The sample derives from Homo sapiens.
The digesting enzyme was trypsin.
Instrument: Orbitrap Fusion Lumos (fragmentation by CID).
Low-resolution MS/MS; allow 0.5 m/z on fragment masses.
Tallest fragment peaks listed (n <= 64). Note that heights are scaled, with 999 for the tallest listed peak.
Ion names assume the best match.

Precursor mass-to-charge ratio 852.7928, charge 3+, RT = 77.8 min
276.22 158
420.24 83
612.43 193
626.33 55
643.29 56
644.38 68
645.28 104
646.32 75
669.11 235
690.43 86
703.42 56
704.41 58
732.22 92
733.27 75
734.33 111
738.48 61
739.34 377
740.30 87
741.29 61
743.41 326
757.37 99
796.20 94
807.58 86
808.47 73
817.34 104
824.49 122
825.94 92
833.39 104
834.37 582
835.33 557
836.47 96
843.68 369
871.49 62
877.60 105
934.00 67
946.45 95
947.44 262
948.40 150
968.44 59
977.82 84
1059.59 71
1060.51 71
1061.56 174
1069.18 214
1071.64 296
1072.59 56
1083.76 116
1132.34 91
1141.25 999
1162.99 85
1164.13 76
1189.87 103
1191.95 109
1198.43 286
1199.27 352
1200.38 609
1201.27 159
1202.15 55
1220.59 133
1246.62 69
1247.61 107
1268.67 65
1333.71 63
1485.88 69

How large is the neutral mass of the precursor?
With 1.00728 as the proton mass, (m/z − 1.00728) × 3 = 2555.357 Da.

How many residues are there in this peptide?
The peptide has 17 residues.

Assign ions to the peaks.
276.22 y2, 690.43 y6, 1071.64 y10, 1220.59 y11, 1333.71 y12, 732.22 y13 2+, 1069.18 y16 2+, 420.24 b1, 612.43 b5 2+, 669.11 b6 2+, 1485.88 b7, 743.41 b7 2+, 877.60 b10 2+, 934.00 b11 2+, 977.82 b12 2+, 1083.76 b14 2+, 1141.25 b15 2+, 1191.95 b16 2+, 1132.34 b15-H2O 2+, 1072.59 y10 iso1

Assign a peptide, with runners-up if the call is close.
1) [+304.2071]-DLK[+304.2071]EELC[+45.9877]PGNLSLVDTR - 99%

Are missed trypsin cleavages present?
1 altogether: after K3.